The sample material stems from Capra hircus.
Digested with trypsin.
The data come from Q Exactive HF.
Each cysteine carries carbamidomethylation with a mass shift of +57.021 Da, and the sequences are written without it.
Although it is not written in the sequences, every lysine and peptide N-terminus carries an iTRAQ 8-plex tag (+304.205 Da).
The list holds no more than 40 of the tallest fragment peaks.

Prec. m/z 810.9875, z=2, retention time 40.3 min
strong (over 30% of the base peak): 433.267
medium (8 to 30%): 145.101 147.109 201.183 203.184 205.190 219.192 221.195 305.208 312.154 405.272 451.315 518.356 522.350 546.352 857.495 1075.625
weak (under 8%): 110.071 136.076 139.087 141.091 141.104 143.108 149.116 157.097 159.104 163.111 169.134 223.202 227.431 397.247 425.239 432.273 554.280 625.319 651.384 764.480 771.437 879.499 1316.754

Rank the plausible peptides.
QIPVDLEAK
ID confidence: very strong

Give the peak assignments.
tag ion (305.208) | PVD internal (312.154) | a(1) (405.272) | IPVD internal (425.239) | b(1) (433.267) | y(1) (451.315) | a(2) (518.356) | y(2) (522.350) | b(2) (546.352) | PVDLE internal (554.280) | y(3) (651.384) | y(4) (764.480) | b(5) (857.495) | y(5) (879.499) | y(7) (1075.625)